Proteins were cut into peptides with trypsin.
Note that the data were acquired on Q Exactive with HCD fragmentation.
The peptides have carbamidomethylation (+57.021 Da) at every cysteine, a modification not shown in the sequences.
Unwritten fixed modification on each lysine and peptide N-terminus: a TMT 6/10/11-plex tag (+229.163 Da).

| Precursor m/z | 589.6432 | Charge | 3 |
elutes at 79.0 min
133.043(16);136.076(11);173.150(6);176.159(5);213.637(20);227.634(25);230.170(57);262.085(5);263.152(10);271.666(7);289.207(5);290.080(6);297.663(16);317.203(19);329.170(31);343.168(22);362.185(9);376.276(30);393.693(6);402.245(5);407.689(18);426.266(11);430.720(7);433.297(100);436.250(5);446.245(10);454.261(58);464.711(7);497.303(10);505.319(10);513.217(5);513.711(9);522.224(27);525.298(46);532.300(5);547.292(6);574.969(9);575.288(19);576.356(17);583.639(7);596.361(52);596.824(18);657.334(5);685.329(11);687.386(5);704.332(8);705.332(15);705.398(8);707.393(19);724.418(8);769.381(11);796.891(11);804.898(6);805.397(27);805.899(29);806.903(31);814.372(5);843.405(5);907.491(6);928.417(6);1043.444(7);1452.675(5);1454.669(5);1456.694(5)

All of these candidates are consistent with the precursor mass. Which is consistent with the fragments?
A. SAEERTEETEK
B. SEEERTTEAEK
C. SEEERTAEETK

The answer is SEEERTTEAEK, option B.

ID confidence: 0.99
Labelled peaks: cleaved tag (230.170); a1 (289.207); b1 (317.203); y1 (376.276); b5²⁺ (430.720); b2 (446.245); y2 (505.319); y7²⁺ (532.300); a3 (547.292); b3 (575.288); y3 (576.356); precursor-H2O³⁺ (583.639); y8²⁺ (596.824); y4-H2O (687.386); b4 (704.332); y4 (705.398); b5-NH3 (843.405); y6 (907.491)